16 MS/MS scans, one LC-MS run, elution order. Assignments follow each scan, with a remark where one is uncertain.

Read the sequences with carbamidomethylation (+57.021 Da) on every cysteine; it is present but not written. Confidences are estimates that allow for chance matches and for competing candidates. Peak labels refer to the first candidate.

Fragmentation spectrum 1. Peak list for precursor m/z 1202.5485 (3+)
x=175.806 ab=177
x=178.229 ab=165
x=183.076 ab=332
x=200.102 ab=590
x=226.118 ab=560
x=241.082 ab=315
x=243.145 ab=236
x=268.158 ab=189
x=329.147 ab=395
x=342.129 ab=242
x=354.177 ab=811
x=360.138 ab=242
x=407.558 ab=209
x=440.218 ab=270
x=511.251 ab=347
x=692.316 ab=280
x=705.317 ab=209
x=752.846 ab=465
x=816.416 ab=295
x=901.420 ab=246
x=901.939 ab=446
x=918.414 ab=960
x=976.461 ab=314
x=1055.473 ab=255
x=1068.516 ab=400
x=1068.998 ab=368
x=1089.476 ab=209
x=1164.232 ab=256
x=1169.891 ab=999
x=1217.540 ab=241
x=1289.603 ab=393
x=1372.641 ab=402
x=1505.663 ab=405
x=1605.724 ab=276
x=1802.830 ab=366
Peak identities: y8 = 918.41, internal PQQ = 354.18, b2 = 200.10, internal PAG = 226.12, y14^2 = 752.85, b3 = 329.15, b18-98 = 1802.83, internal PEAAAA = 511.25, b2-17 = 183.08, y6 = 692.32, y15 = 1605.72, y9 = 1055.47, y17^2 = 901.42
Peptide candidates:
1) AQEET[+79.9663]PQQPEAAAAVTTPVTPAGHSHPETNSNEK picked at isotope +1 [speculative, 35%]
2) AQEETPQQPEAAAAVTT[+79.9663]PVTPAGHSHPETNSNEK picked at isotope +1 [speculative, 35%]
3) AQEETPQQPEAAAAVT[+79.9663]TPVTPAGHSHPETNSNEK picked at isotope +1 [speculative, 15%]

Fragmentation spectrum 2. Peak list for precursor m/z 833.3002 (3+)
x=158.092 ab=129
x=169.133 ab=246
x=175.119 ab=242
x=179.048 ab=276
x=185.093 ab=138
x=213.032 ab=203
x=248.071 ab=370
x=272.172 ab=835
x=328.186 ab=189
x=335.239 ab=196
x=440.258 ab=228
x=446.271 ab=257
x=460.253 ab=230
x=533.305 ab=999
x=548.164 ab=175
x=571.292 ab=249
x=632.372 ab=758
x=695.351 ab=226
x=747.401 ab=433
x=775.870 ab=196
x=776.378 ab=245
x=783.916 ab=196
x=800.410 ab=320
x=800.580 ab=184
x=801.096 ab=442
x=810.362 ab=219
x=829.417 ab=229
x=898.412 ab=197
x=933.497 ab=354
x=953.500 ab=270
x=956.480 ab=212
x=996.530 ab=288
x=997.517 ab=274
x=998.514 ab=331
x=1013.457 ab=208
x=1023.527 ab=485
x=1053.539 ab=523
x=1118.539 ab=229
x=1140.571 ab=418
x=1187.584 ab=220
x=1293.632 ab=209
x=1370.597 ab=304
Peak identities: y5 = 533.31, y6 = 632.37, y7 = 747.40, b2 = 248.07, y9 = 933.50, y4 = 446.27, y1 = 175.12, y11-17 = 1118.54, y1-17 = 158.09
Peptide candidates:
1) SCDNAS[+79.9663]AKS[+79.9663]S[+79.9663]DSDVSDVSAISR [speculative, 25%]
2) SCDNAS[+79.9663]AKS[+79.9663]SDS[+79.9663]DVSDVSAISR [speculative, 20%]
3) SCDNAS[+79.9663]AKSS[+79.9663]DS[+79.9663]DVSDVSAISR [speculative, 20%]
4) SCDNASAKS[+79.9663]S[+79.9663]DS[+79.9663]DVSDVSAISR [speculative, 10%]
5) something unlisted [speculative, 25%]

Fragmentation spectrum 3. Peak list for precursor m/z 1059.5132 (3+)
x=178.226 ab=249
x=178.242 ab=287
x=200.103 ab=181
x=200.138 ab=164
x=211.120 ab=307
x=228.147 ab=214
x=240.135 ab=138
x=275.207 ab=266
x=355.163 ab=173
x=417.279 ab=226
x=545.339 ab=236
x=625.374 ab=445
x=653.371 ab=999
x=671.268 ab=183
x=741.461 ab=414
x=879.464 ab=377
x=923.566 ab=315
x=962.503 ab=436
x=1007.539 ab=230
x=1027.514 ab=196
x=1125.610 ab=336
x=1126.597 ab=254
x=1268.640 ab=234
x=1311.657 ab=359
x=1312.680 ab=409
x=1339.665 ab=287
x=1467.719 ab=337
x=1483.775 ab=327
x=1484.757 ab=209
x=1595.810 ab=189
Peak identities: b6 = 653.37, a6 = 625.37, y7 = 741.46, b8 = 879.46, a13 = 1311.66, b14 = 1467.72, y11-98 = 1125.61, y9-98 = 923.57, b2-17 = 211.12, b13 = 1339.67, y2 = 275.21, y5 = 545.34, b12 = 1268.64, b9 = 1007.54, y4 = 417.28, b2 = 228.15, internal AQ = 200.10, internal PEQ = 355.16, internal AK = 200.14
Peptide candidates:
1) ARPSQLPEQSSSAQQNGSVSDIS[+79.9663]PVQAAKK picked at isotope +1 [fair, 80%]
2) ARPSQLPEQSSSAQQN[+0.9840]GS[+79.9663]VSDISPVQAAKK [speculative, 5%]

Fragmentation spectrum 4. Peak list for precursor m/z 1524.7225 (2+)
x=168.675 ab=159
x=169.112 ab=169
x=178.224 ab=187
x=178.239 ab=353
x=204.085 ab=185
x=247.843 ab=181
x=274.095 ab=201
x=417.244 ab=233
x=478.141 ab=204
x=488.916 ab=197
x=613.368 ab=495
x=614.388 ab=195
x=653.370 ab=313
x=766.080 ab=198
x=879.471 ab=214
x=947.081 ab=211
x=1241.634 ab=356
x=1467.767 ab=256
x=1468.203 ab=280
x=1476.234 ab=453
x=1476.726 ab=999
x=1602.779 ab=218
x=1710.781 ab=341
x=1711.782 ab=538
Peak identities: y6 = 613.37, b6 = 653.37, y4 = 417.24, b8 = 879.47
Peptide candidates:
1) ARPSQLPEQSSSAQQNGSVSDIS[+79.9663]PVQAAK picked at isotope +1 [speculative, 35%]
2) ARPSQLPEQSSSAQQNGSVS[+79.9663]DISPVQAAK picked at isotope +1 [speculative, 5%]
3) something unlisted [tentative, 60%]

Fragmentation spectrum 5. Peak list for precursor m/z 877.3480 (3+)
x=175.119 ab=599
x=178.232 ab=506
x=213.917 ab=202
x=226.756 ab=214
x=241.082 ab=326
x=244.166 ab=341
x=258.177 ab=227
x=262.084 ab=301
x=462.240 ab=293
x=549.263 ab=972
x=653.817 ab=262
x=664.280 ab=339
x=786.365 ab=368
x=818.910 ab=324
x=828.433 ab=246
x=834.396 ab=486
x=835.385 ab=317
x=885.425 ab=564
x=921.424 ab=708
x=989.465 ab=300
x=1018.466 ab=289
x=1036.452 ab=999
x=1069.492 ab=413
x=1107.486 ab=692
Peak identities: y10 = 1036.45, y5 = 549.26, y9 = 921.42, y11 = 1107.49, y1 = 175.12, b8-98 = 885.43, y8 = 834.40, b7-98 = 786.37, y6 = 664.28, b2 = 262.08
Peptide candidates:
1) TCEGRLS[+79.9663]VDS[+79.9663]QEADSGLDSGTER picked at isotope +1 [fair, 80%]
2) T[+79.9663]CEGRLSVDS[+79.9663]QEADSGLDSGTER picked at isotope +1 [speculative, 5%]

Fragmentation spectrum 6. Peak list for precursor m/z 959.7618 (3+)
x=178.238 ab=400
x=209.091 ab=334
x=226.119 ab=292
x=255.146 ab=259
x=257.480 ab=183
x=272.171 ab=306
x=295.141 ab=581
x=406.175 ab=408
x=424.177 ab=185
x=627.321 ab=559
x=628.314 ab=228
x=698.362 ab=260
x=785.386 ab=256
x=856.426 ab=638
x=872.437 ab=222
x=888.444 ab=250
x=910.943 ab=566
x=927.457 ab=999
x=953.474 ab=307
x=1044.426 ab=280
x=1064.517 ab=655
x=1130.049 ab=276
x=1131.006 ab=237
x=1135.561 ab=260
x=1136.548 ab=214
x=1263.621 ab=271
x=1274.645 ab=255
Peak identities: y10 = 927.46, y11 = 1064.52, y9 = 856.43, b3-98 = 295.14, y6 = 627.32, b2-17 = 209.09, y2 = 272.17, b2 = 226.12, y22^2 = 1130.05, y13 = 1263.62, y7 = 698.36, y12 = 1135.56, y2-17 = 255.15, y8 = 785.39, y18-98^2 = 872.44
Peptide candidates:
1) QPS[+79.9663]QPTTSQS[+79.9663]LGQLQAHAASAPGSNPR picked at isotope +1 [speculative, 30%]
2) QPSQPT[+79.9663]TSQS[+79.9663]LGQLQAHAASAPGSNPR picked at isotope +1 [speculative, 15%]
3) QPSQPTTS[+79.9663]QS[+79.9663]LGQLQAHAASAPGSNPR picked at isotope +1 [speculative, 15%]
4) QPSQPTT[+79.9663]SQS[+79.9663]LGQLQAHAASAPGSNPR picked at isotope +1 [speculative, 10%]
5) something unlisted [speculative, 30%]

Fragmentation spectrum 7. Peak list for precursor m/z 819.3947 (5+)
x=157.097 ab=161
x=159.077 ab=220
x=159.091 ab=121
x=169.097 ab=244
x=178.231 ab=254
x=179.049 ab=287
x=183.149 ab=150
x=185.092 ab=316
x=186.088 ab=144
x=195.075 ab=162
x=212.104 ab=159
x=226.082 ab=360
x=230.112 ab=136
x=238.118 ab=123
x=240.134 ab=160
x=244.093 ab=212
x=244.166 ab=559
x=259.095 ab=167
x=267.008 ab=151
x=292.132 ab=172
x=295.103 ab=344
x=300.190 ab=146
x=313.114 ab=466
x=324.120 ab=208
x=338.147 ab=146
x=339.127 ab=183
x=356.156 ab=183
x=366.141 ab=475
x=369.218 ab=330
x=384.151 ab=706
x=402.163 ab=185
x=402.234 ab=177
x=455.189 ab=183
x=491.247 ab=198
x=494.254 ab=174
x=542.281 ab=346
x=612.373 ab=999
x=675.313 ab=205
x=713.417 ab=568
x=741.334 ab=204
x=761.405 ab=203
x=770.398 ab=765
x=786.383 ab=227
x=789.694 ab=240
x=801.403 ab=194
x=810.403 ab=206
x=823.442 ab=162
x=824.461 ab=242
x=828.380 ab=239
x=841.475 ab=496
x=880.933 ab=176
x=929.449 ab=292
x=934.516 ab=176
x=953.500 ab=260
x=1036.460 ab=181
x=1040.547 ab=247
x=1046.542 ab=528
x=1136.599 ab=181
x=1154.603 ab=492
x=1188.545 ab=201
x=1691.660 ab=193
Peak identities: y6 = 612.37, b4-18 = 384.15, y7 = 713.42, y2 = 244.17, y8 = 841.48, y11 = 1154.60, b3-18 = 313.11, b2-18 = 226.08, y8-17 = 824.46, b2 = 244.09, b4 = 402.16, b5-18 = 455.19, y11-18 = 1136.60, y4 = 402.23, internal AAP = 240.13, internal SAA-18 = 212.10, internal SAA = 230.11
Peptide candidates:
1) ENSAAPS[+79.9663]PGRPQSAS[+79.9663]PAKEEQKSETLVNAQQTPLGTPK picked at isotope +2 [speculative, 15%]
2) ENSAAPS[+79.9663]PGRPQSASPAKEEQKS[+79.9663]ETLVNAQQTPLGTPK picked at isotope +2 [speculative, 10%]
3) ENSAAPSPGRPQSAS[+79.9663]PAKEEQKS[+79.9663]ETLVNAQQTPLGTPK picked at isotope +2 [speculative, 10%]
4) ENSAAPS[+79.9663]PGRPQSASPAKEEQKSET[+79.9663]LVNAQQTPLGTPK picked at isotope +2 [speculative, 5%]
5) something unlisted [tentative, 60%]

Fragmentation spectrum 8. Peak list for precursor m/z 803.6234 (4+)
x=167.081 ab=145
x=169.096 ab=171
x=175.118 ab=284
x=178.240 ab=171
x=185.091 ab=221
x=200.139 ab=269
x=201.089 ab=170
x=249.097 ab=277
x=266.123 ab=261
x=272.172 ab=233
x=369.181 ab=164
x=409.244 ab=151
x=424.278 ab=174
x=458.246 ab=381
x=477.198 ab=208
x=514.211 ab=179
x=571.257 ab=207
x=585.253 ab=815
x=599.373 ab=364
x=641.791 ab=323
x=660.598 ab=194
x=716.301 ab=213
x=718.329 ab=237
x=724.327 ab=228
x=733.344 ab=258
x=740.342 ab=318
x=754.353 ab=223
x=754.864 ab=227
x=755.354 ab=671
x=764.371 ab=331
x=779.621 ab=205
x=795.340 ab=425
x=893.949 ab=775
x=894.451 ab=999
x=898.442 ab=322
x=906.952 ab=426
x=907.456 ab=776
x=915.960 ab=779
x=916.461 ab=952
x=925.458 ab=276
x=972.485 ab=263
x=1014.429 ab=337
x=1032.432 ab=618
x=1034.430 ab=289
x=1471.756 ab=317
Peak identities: y17-98^2+i = 916.46, b10^2 = 585.25, y17-98^2 = 915.96, b9 = 1032.43, y8^2 = 458.25, b9-18 = 1014.43, b11^2 = 641.79, y8-17 = 898.44, y1 = 175.12, b2-17 = 249.10, y18-98^2 = 972.49, b2 = 266.12, y2 = 272.17, b6 = 716.30
Peptide candidates:
1) HQETYGSTQHLPYS[+79.9663]EVVTSAPGTMTRPR picked at isotope +1 [tentative, 55%]
2) HQETYGSTQHLPYSEVVTS[+79.9663]APGTMTRPR picked at isotope +1 [speculative, 15%]
3) HQETYGSTQHLPYSEVVT[+79.9663]SAPGTMTRPR picked at isotope +1 [speculative, 15%]

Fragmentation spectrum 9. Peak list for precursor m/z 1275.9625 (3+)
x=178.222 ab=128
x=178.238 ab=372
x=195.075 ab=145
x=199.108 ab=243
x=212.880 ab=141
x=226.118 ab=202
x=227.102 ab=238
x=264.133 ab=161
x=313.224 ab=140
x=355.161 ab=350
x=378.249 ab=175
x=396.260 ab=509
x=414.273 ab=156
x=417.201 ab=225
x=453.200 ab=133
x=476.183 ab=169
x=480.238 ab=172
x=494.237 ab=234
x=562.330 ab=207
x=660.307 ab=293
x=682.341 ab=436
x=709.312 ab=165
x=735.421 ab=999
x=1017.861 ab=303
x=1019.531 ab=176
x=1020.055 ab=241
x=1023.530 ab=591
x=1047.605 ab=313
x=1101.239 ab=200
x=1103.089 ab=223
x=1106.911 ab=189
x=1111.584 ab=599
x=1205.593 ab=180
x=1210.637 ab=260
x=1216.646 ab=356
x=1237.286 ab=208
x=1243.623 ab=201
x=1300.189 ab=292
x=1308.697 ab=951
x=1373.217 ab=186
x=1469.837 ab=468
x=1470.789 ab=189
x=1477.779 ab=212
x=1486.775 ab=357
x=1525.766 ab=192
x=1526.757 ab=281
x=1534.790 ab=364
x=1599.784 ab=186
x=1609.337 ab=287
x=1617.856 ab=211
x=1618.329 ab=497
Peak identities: y14^2 = 735.42, y22^2 = 1111.58, b4-98 = 396.26, y14 = 1469.84, y24^2 = 1216.65, y10 = 1047.61, b6-18 = 660.31, b4 = 494.24, y22-17^2 = 1103.09, y30-98^2 = 1525.77, y20^2 = 1019.53, b3 = 313.22, internal PPEE = 453.20
Peptide candidates:
1) IAKT[+79.9663]PSPPEEPS[+79.9663]PLPSPTASPN[+0.9840]HTLAPASPAPVRPR [tentative, 60%]
2) something unlisted [tentative, 40%]

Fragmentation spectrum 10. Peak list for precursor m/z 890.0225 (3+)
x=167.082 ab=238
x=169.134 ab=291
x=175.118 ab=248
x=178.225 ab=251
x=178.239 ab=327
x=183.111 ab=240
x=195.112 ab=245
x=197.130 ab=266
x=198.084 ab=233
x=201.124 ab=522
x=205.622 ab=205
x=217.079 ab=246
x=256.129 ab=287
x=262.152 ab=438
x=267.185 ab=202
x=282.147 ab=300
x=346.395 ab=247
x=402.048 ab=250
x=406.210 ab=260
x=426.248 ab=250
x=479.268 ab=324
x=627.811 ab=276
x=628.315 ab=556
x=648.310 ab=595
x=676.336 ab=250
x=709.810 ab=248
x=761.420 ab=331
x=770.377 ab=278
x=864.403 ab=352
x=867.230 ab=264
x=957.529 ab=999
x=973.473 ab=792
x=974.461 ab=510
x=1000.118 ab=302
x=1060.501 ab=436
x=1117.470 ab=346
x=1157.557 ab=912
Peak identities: y10 = 1157.56, y8 = 973.47, y5 = 648.31, y2 = 262.15, y9 = 1060.50, internal PPS = 282.15, y11^2 = 627.81, y12^2 = 676.34, y1 = 175.12
Peptide candidates:
1) ECS[+79.9663]LS[+79.9663]PKSTS[+79.9663]PPPSPEVWAESR [speculative, 35%]
2) ECSLS[+79.9663]PKS[+79.9663]TS[+79.9663]PPPSPEVWAESR [speculative, 15%]
3) ECS[+79.9663]LS[+79.9663]PKS[+79.9663]TSPPPSPEVWAESR [speculative, 10%]
4) ECSLS[+79.9663]PKST[+79.9663]S[+79.9663]PPPSPEVWAESR [speculative, 10%]
5) something unlisted [speculative, 30%]

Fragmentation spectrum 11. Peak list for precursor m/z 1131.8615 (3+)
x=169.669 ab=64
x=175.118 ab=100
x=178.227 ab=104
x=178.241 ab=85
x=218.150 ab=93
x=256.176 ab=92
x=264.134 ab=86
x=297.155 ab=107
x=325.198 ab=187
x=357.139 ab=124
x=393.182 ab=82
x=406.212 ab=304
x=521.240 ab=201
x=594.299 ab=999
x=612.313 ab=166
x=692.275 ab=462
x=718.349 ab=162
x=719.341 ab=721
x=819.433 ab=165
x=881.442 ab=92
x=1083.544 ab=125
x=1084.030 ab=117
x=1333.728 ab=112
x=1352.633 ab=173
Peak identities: b6-98 = 594.30, b6 = 692.28, y4 = 406.21, b3-98 = 325.20, y7 = 718.35, internal PAQ = 297.16, y2 = 218.15, b2 = 256.18
Peptide candidates:
1) RVS[+79.9663]GPDPKPGSNCSPAQSALSEVSSVPTNGMAK picked at isotope +1 [tentative, 40%]
2) RVSGPDPKPGSNCS[+79.9663]PAQSALSEVSSVPTN[+0.9840]GMAK [speculative, 15%]
3) something unlisted [tentative, 45%]

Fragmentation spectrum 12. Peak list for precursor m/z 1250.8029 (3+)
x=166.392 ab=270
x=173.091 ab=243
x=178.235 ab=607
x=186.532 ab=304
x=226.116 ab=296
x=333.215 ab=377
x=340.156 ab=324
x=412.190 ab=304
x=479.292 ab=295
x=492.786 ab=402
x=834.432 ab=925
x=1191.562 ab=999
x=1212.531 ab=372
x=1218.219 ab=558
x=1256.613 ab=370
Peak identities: y10 = 1191.56, y7 = 834.43, y3 = 333.22
Peptide candidates:
1) GPSS[+79.9663]QEDESGGLEDS[+79.9663]PDRGACST[+79.9663]PEMPQFESVK [speculative, 5%]
2) GPS[+79.9663]SQEDESGGLEDS[+79.9663]PDRGACST[+79.9663]PEMPQFESVK [speculative, 5%]
3) GPSSQEDES[+79.9663]GGLEDS[+79.9663]PDRGACST[+79.9663]PEMPQFESVK [speculative, 5%]
4) GPSSQEDESGGLEDS[+79.9663]PDRGACS[+79.9663]T[+79.9663]PEMPQFESVK [speculative, 5%]
5) something unlisted [fair, 80%]

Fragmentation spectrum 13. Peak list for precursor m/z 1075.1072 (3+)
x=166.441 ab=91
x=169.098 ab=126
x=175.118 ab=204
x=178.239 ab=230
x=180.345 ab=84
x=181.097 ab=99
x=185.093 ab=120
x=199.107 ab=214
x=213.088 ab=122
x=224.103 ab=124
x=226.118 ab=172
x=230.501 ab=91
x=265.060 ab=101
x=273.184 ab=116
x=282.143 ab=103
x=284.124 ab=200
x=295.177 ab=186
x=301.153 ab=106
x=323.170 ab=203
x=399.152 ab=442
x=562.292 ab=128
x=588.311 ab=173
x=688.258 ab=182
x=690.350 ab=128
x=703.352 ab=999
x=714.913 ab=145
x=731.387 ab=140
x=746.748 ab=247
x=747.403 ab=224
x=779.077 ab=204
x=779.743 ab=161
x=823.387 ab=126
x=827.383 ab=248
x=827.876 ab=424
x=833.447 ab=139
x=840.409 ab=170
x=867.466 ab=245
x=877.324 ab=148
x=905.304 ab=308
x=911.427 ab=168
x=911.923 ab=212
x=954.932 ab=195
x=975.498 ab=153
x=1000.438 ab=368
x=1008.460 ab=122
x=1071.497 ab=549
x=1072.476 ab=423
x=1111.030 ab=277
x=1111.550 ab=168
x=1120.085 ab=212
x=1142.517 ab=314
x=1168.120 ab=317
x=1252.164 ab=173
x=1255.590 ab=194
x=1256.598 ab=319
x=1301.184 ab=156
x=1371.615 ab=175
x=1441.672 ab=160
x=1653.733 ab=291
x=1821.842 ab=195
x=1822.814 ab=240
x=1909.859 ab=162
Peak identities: y6 = 703.35, y9 = 1071.50, internal PDAD = 399.15, y8 = 1000.44, y11+i = 1256.60, y10 = 1142.52, b9-98 = 905.30, y15 = 1653.73, y15^2 = 827.38, y17^2+i = 911.92, y1 = 175.12, internal GPE = 284.12, y17 = 1821.84, y18^2 = 954.93, y11 = 1255.59, b7-98 = 688.26, y7 = 840.41, y17^2 = 911.43, y13 = 1441.67, y7-17 = 823.39
Peptide candidates:
1) GYDS[+79.9663]GPEGCPTISPAPDADLAACHPASWSR picked at isotope +1 [fair, 75%]
2) GYDSGPEGCPT[+79.9663]ISPAPDADLAACHPASWSR picked at isotope +1 [speculative, 5%]
3) something unlisted [speculative, 20%]

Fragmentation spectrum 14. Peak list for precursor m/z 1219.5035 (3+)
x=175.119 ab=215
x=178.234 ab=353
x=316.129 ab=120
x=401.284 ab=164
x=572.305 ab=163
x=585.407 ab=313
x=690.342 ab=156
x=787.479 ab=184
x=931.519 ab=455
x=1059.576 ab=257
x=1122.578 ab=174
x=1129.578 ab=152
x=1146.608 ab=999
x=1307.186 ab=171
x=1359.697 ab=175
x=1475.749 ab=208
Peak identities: y11 = 1146.61, y9 = 931.52, y5 = 585.41, y10 = 1059.58, y1 = 175.12, y14 = 1475.75, y3 = 401.28, y11-17 = 1129.58
Peptide candidates:
1) VT[+79.9663]KQNS[+79.9663]LNDECCQSDLEDN[+0.9840]VSQGSSDALLLR [speculative, 25%]
2) VT[+79.9663]KQNS[+79.9663]LN[+0.9840]DECCQSDLEDNVSQGSSDALLLR [speculative, 15%]
3) VT[+79.9663]KQN[+0.9840]S[+79.9663]LNDECCQSDLEDNVSQGSSDALLLR [speculative, 15%]
4) VTKQNS[+79.9663]LNDECCQS[+79.9663]DLEDNVSQGSSDALLLR picked at isotope +1 [speculative, 10%]
5) something unlisted [speculative, 35%]

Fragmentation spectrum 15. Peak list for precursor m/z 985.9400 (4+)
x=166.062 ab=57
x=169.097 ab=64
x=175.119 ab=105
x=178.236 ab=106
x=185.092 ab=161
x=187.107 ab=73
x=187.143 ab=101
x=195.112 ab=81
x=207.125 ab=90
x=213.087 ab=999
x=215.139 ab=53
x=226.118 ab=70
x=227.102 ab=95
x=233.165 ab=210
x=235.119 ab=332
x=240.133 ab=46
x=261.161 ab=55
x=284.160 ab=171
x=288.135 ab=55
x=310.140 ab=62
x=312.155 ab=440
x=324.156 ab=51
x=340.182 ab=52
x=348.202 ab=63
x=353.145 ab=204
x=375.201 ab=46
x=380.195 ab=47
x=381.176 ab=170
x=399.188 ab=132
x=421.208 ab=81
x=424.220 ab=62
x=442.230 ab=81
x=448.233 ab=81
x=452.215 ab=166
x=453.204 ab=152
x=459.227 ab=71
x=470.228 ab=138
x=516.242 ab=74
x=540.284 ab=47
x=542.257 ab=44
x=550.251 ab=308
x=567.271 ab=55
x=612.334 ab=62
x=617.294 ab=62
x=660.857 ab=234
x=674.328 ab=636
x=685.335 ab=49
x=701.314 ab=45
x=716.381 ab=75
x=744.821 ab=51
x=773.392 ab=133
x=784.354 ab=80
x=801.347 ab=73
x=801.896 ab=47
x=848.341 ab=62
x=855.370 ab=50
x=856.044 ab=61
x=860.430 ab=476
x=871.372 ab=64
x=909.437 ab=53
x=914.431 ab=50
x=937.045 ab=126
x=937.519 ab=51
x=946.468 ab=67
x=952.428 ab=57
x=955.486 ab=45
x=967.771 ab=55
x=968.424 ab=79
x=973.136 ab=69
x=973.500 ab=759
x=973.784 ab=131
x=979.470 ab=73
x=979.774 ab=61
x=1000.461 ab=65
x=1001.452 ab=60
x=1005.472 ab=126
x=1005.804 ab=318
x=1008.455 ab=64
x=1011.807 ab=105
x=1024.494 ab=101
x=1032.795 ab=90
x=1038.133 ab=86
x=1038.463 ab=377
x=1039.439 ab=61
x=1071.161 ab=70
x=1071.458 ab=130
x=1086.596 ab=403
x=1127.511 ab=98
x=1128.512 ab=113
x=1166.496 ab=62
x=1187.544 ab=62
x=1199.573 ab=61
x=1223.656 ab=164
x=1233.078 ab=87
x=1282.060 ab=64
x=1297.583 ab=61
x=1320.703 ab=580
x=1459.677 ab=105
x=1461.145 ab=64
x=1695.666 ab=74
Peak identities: y5 = 674.33, y11 = 1320.70, y7 = 860.43, internal PDV = 312.16, y9 = 1086.60, internal PPPEE = 550.25, y11^2 = 660.86, a2 = 233.17, internal SVP = 284.16, y10 = 1223.66, y6 = 773.39, y1 = 175.12, internal PPPE = 421.21, y3 = 448.23, y12-17^2 = 716.38, y24-18^2 = 1282.06, internal PHL = 348.20, y10^2 = 612.33, b2 = 261.16, internal PPE = 324.16
Peptide candidates:
1) FLPDVS[+79.9663]APPPEEPHSDS[+79.9663]EGAGSGAQPHLLSVPELCR picked at isotope +1 [speculative, 25%]
2) FLPDVS[+79.9663]APPPEEPHS[+79.9663]DSEGAGSGAQPHLLSVPELCR picked at isotope +1 [speculative, 25%]
3) FLPDVS[+79.9663]APPPEEPHSDSEGAGS[+79.9663]GAQPHLLSVPELCR picked at isotope +1 [speculative, 15%]
4) FLPDVSAPPPEEPHS[+79.9663]DS[+79.9663]EGAGSGAQPHLLSVPELCR picked at isotope +1 [speculative, 10%]
5) something unlisted [speculative, 25%]

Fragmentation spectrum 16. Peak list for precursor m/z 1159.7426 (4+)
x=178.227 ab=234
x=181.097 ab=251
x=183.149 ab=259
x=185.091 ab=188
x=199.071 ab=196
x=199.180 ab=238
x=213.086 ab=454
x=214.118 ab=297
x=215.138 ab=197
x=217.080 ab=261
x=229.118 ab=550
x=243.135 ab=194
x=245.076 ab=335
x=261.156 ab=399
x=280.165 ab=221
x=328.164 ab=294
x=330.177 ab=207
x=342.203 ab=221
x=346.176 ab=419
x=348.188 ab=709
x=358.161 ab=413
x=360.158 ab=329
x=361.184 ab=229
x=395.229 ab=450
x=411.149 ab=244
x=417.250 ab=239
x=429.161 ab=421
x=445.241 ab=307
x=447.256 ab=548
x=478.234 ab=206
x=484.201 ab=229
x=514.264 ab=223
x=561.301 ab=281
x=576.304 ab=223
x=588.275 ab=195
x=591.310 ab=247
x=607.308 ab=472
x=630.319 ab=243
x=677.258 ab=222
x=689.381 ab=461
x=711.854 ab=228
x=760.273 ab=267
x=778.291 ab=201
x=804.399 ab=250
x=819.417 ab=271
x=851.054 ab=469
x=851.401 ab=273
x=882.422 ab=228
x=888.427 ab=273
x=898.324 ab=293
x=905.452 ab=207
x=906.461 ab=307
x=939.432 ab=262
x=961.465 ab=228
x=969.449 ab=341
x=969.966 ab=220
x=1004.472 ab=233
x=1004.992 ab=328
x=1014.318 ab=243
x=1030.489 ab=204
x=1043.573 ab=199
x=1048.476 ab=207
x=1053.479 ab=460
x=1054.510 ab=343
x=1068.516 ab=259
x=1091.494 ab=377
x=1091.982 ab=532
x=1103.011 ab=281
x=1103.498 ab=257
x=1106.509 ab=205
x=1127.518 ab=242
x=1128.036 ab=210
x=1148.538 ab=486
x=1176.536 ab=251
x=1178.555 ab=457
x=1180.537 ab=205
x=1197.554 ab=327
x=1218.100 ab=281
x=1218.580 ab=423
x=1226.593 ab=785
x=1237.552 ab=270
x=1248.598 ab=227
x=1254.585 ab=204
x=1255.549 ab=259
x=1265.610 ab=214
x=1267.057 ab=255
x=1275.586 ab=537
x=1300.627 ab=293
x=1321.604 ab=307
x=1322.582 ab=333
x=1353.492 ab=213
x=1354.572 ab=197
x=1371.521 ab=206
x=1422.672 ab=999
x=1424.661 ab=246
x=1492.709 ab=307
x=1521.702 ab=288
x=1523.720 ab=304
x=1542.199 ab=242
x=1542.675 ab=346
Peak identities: y22-98^2 = 1226.59, y3 = 348.19, y4 = 447.26, y22^2 = 1275.59, y6 = 689.38, y18^2 = 1053.48, b4-18 = 429.16, internal FPT = 346.18, internal IDE = 358.16, y2 = 261.16, y10 = 1197.55, internal PTFV = 445.24, y13-17 = 1492.71, internal FPT-18 = 328.16, y19^2 = 1103.01, y8-17 = 888.43, b2 = 217.08, y9 = 1068.52, y22-17^2 = 1267.06, y20^2 = 1176.54, y7 = 804.40, y18-98^2 = 1004.47, y17-17^2 = 961.47, y12^2 = 711.85, y5 = 576.30, internal IID = 342.20, y17^2 = 969.97, y3-18 = 330.18, y8 = 905.45, b12-98 = 1371.52, y10-17 = 1180.54, b7-98 = 778.29, b2-18 = 199.07
Peptide candidates:
1) ESETFS[+79.9663]DSS[+79.9663]PIEIIDEFPTFVS[+79.9663]AKDDSPKEYTDLEVSNK [speculative, 35%]
2) ESET[+79.9663]FSDSS[+79.9663]PIEIIDEFPTFVS[+79.9663]AKDDSPKEYTDLEVSNK [speculative, 35%]
3) ESETFS[+79.9663]DS[+79.9663]SPIEIIDEFPTFVS[+79.9663]AKDDSPKEYTDLEVSNK [speculative, 5%]
4) ESET[+79.9663]FSDS[+79.9663]SPIEIIDEFPTFVS[+79.9663]AKDDSPKEYTDLEVSNK [speculative, 5%]
5) something unlisted [speculative, 20%]

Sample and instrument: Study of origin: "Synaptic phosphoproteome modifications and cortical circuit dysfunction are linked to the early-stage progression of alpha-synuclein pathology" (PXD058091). Source species: Mus musculus. Recorded for this sample: strain: C57; material: sensorimotor cortex homogenate; treatment: alpha-synuclein preformed fibrils; time: 3 months post-injection; extract: phosphopeptide enrichment (PolyMAC). The proteins underwent trypsin digestion. Fragmentation by HCD; spectra measured on Orbitrap Fusion Lumos.